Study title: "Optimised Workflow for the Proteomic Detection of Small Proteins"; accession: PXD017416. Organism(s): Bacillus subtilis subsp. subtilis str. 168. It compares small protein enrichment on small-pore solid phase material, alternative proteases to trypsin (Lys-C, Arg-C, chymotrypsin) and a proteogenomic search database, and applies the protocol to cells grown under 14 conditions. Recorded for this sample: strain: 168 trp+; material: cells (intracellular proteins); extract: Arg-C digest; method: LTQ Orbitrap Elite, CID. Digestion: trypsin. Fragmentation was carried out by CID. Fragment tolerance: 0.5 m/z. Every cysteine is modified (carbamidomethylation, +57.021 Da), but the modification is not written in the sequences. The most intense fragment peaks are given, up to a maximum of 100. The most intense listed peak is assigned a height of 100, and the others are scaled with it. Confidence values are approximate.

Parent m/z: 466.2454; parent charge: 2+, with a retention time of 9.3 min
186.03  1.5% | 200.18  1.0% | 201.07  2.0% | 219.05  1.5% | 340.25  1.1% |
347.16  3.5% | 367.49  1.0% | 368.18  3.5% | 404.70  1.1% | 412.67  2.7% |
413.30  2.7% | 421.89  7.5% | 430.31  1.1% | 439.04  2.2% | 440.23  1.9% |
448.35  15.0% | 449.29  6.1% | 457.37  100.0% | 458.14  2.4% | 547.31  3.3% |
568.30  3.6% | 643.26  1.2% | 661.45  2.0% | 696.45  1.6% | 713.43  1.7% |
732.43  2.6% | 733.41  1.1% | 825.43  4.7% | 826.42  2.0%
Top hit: QAANVTKEA (99%)
Mods: none; Chemical formula: C38H66N12O15; Precursor mass error: -0.9 ppm; Matched intensity: 84%; Bond coverage: 5 of 8; Protein match: Cold shock protein CspB (cspB, P32081); Species: Bacillus subtilis; Measured neutral mass: 930.476 Da; Specificity: one end was not made by the enzyme; Residues the ladder does not order: Q1-A2, A3-N4, K7-E8
Fragment matches: 347.16 (y3) | 368.18 (b4-17) | 421.89 (b8^2+) | 448.35 (y4) | 449.29 (y4 isotope) | 457.37 (precursor-18^2+) | 547.31 (y5) | 568.30 (b6-17) | 732.43 (y7) | 733.41 (y7 isotope) | 825.43 (b8-17) | 826.42 (b8-17 isotope)